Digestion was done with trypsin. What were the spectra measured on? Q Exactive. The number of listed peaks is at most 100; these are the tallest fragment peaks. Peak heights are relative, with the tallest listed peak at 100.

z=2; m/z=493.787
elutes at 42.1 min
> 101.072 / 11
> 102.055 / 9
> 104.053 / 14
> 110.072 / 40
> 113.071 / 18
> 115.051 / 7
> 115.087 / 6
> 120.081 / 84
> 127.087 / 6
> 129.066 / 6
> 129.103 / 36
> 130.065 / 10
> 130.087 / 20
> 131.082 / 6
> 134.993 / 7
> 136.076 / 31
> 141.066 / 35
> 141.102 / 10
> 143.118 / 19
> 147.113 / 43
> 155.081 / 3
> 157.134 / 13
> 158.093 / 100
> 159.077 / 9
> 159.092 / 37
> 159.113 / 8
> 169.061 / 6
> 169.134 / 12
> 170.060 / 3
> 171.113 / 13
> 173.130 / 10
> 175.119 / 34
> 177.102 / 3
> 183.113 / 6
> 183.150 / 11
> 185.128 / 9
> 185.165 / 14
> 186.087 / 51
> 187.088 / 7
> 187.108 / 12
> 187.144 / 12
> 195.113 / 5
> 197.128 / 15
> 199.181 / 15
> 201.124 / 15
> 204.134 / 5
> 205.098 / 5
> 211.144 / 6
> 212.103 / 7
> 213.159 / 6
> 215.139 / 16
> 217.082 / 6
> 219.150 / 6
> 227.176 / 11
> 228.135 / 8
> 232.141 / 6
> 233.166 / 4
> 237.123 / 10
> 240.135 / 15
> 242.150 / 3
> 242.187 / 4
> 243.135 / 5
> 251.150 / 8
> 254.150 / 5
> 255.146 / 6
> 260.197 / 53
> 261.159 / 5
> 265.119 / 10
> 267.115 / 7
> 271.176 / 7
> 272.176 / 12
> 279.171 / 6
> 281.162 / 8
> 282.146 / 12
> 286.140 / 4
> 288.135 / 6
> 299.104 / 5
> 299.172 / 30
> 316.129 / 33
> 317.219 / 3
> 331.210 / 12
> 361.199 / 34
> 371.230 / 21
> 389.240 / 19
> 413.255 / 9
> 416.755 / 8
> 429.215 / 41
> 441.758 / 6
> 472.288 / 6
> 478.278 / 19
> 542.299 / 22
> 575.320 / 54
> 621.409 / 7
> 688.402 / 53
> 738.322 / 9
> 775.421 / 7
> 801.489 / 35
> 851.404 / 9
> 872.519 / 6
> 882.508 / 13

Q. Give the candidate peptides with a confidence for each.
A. NALLWEIK (99%)

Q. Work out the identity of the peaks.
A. [(147.113, "y1"), (260.197, "y2"), (389.240, "y3"), (575.320, "y4"), (688.402, "y5"), (801.489, "y6"), (872.519, "y7"), (186.087, "b2"), (299.172, "b3"), (129.103, "y1-H2O"), (130.087, "y1-NH3"), (242.187, "y2-H2O"), (371.230, "y3-H2O"), (169.061, "b2-NH3"), (281.162, "b3-H2O"), (282.146, "b3-NH3"), (158.093, "a2"), (271.176, "a3"), (413.255, "internal LLW"), (429.215, "internal LWE"), (542.299, "internal LLWE"), (102.055, "Imm-E"), (159.092, "Imm-W")]

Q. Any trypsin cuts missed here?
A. Count: 0.